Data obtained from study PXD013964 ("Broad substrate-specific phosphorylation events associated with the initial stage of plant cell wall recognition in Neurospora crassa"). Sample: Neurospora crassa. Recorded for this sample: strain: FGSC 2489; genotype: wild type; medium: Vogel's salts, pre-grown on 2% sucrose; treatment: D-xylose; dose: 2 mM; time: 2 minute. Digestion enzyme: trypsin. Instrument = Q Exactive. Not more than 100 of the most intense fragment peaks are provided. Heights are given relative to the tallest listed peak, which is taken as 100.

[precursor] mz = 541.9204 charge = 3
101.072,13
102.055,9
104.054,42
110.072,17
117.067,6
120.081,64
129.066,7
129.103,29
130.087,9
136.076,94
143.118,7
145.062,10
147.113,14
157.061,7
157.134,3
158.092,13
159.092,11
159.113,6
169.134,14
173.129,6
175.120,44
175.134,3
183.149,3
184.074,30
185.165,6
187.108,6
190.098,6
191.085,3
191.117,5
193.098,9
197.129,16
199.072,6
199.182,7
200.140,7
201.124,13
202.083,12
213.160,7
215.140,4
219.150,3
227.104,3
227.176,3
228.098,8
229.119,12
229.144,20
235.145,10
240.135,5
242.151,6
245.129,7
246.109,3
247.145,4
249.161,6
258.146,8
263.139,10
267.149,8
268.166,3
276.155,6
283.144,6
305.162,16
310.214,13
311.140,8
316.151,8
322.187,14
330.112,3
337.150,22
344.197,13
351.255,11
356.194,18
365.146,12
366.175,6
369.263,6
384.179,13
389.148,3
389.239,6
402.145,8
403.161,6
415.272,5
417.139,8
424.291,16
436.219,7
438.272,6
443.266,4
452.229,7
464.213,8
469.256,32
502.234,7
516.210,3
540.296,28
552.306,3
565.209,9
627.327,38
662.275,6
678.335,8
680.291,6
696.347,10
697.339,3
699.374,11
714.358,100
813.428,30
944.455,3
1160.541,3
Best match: SGGYVESMVSSAFFR
Est. probability: 99%
Formula: C72H106N18O23S; Monoisotopic mass: 1622.7399 Da; Explained intensity: 60%; Bond coverage: 12 of 14; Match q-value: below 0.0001; Protein: S-adenosyl-L-methionine-dependent methyltransferase (NCU04909, Q7S3V8); Residues: 233-247
Assigned peaks: y1 175.120; y2 322.187; y3 469.256; y4 540.296; y5 627.327; y6 714.358; y7 813.428; y10 1160.541; b2 145.062; b3 202.083; b4 365.146; b5 464.213; b7 680.291; y1-NH3 158.092; y2-NH3 305.162; y3-NH3 452.229; y6-H2O 696.347; y6-NH3 697.339; b3-H2O 184.074; b7-H2O 662.275; a2 117.067; a4 337.150; a5 436.219; internal VS-CO 159.113; internal VS 187.108; internal VE-CO 201.124; internal SSA-H2O 228.098; internal VE 229.119; internal YV-CO 235.145; internal SSA 246.109; internal YV 263.139; internal VES 316.151; immonium E 102.055; immonium M 104.054; immonium F 120.081; immonium Y 136.076